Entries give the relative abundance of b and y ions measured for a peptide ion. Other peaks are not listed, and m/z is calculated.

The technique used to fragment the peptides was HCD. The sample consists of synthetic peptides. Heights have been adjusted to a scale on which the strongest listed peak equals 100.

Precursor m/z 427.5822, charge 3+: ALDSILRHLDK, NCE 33
```
147.113 24% y1
185.128 19% b2
262.140 36% y2
300.155 2% b3
375.224 10% y3
391.238 6% y6^2+
447.780 8% y7^2+
491.296 37% y8^2+
512.283 8% y4
548.809 100% y9^2+
605.351 20% y10^2+
668.384 13% y5
781.468 21% y6
894.552 5% y7
981.584 3% y8
1096.611 2% y9
```

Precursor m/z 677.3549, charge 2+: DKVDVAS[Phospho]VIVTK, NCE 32
```
147.113 41% y1
244.129 100% b2
248.160 88% y2
343.198 85% b3
347.229 63% y3
458.225 45% b4
460.313 31% y4
557.293 29% b5
559.381 14% y5
726.380 11% y6
797.417 18% y7
894.397 3% b8
896.485 19% y8
1007.481 12% b9
1011.512 48% y9
1106.549 7% b10
1110.581 42% y10
```

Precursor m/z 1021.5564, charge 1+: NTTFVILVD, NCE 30
```
216.098 54% b2
233.113 11% y2
317.146 23% b3
464.214 57% b4
563.282 100% b5
676.366 49% b6
789.451 14% b7
```

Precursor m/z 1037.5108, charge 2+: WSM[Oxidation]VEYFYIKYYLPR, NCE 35
```
175.119 24% y1
272.172 58% y2
274.119 13% b2
385.256 18% y3
421.154 34% b3
548.319 33% y4
711.382 56% y5
713.382 19% y10^2+
839.477 59% y6
944.471 16% y14^2+
952.561 59% y7
1115.625 98% y8
1262.693 100% y9
1425.757 84% y10
1554.799 69% y11
1653.868 37% y12
```

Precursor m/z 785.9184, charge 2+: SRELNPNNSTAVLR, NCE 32
```
175.119 80% y1
600.310 40% b5
971.527 100% y9
1085.570 40% y10
1184.565 20% b11
1198.654 20% y11
1327.696 20% y12
1396.718 40% b13
```

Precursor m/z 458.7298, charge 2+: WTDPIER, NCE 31
```
175.119 11% y1
257.653 12% y4^2+
288.134 4% b2
304.162 6% y2
417.246 4% y3
514.298 100% y4
629.325 26% y5
730.373 25% y6
```

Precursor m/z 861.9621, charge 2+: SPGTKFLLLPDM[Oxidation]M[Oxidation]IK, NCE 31
```
147.113 19% y1
185.092 22% b2
242.114 17% b3
260.197 16% y2
343.161 49% b4
366.208 8% b7^2+
407.232 13% y3
471.256 38% b5
479.292 3% b9^2+
554.268 25% y4
585.332 4% b11^2+
618.325 36% b6
690.885 3% y11^2+
731.409 47% b7
741.409 3% y12^2+
766.347 100% y6
769.920 3% y13^2+
818.446 5% y14^2+
844.493 55% b8
879.431 39% y7
957.577 81% b9
992.516 26% y8
1105.600 19% y9
1169.656 8% b11
1252.668 25% y10
1380.763 4% y11
1463.727 1% b13
1538.832 3% y13
```